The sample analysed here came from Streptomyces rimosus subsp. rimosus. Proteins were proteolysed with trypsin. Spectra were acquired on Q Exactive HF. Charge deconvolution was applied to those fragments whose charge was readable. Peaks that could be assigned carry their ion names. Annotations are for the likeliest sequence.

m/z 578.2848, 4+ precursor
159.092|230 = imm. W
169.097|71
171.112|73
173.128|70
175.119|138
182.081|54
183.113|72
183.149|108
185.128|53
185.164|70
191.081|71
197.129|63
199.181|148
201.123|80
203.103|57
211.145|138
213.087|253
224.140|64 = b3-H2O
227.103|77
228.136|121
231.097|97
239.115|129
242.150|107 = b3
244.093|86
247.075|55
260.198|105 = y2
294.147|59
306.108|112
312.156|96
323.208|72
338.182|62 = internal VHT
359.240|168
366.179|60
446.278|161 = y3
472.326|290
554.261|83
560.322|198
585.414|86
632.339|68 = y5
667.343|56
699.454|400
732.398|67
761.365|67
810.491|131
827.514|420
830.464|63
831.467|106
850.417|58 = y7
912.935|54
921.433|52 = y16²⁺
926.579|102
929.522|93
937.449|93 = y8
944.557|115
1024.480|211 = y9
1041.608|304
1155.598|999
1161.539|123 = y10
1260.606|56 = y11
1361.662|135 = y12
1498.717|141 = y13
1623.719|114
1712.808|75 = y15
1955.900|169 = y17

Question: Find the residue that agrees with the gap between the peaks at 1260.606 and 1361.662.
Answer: Gap 101.056: threonine (T), residue mass 101.048.

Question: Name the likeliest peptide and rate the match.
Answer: AGLLNEDVHTVHSSSMADWLK - 0.99

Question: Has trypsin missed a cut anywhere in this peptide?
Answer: None were missed.